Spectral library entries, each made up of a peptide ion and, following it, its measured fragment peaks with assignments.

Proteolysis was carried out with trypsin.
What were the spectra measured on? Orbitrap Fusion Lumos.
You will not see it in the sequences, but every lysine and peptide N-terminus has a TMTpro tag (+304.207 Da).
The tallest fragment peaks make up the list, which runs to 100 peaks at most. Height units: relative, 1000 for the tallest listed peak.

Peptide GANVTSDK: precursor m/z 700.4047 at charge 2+
221.084,55
225.043,93
226.822,375
227.039,42
232.177,87
233.179,135
239.094,110
241.092,47
295.102,54
299.061,87
301.060,32
305.214,126 (whole tag)
313.112,23
355.070,77
359.029,42
362.235,132 (b1)
369.121,25
388.287,63
405.277,45 (a2)
433.273,129 (b2)
451.320,422 (y1)
476.963,30
547.315,342 (b3)
548.297,31
566.347,106 (y2)
568.675,23
594.291,35
618.386,124 (a4)
620.336,29
646.384,292 (b4)
653.376,213 (y3)
668.379,25
691.402,125 (prec-H2O²⁺)
691.894,111 (prec-NH3²⁺)
703.406,37
745.228,31
745.301,24
747.431,198 (b5)
754.425,311 (y4)
788.355,38
789.342,27
834.464,86 (b6)
848.448,24
851.480,26
853.497,92 (y5)
949.487,302 (b7)
967.528,146 (y6)
1006.480,24
1038.575,55 (y7)
1077.539,33
1079.529,36
1081.542,25
1095.595,114
1167.627,88
1170.637,43
1220.656,34
1221.646,158
1238.667,978
1239.664,1000
1243.674,406
Confidence: confident

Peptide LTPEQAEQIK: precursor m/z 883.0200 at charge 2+
223.832,66
226.818,1000
226.833,157
232.177,98
233.180,133
252.510,78
261.209,71
277.483,69
294.401,68
305.215,205 (whole tag)
312.205,80
418.298,285 (b1)
451.320,385 (y1)
519.345,249 (b2)
564.405,159 (y2)
580.366,87
692.459,84 (y3)
745.346,99
745.421,89
768.438,91
851.969,136
873.494,120 (b5)
874.517,125 (prec-NH3²⁺)
945.533,80
1099.675,90
1186.681,113
1246.689,101 (y8)
1247.700,280
1315.715,124
1348.749,115
1534.858,110
1586.889,109
1587.879,138
1589.851,85
1604.901,358
1605.887,622
1609.908,155
Confidence: confident

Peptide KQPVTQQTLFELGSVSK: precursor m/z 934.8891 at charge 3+
201.805,45
226.811,171
226.827,530
232.177,105
233.180,131
262.198,49
305.214,125 (whole tag)
381.533,48
388.256,51
388.287,105
390.202,57 (LFE internal)
433.290,299 (b2²⁺)
451.319,344 (y1)
476.994,55
517.353,171
520.426,46
523.437,48
531.352,364 (b4²⁺)
538.351,896 (y2)
581.874,298 (b5²⁺)
601.295,45
631.907,52
637.418,292 (y3)
645.905,286 (b6²⁺)
654.417,142
695.935,123
709.932,568 (b7²⁺)
724.449,364 (y4)
738.452,239
751.451,353 (b8-H2O²⁺)
760.457,881 (b8²⁺)
781.472,1000 (y5)
807.993,279 (b9-H2O²⁺)
808.489,308 (b9-NH3²⁺)
817.000,488 (b9²⁺)
865.573,274 (b2)
890.532,273 (b10²⁺)
894.556,441 (y6)
928.888,98 (prec-H2O³⁺)
941.555,73
946.551,123
955.055,409 (b11²⁺)
955.555,606 (b11²⁺+i)
1005.590,87 (y7-H2O)
1012.102,85
1023.599,319 (y7)
1033.698,78 (a4)
1040.616,61
1061.694,118 (b4)
1162.740,92 (b5)
1170.665,324 (y8)
1283.756,65 (y9)
1284.747,76
1290.791,57 (b6)
1313.252,73
1321.262,70
1321.762,319
1385.796,60
1662.033,54
Confidence: confident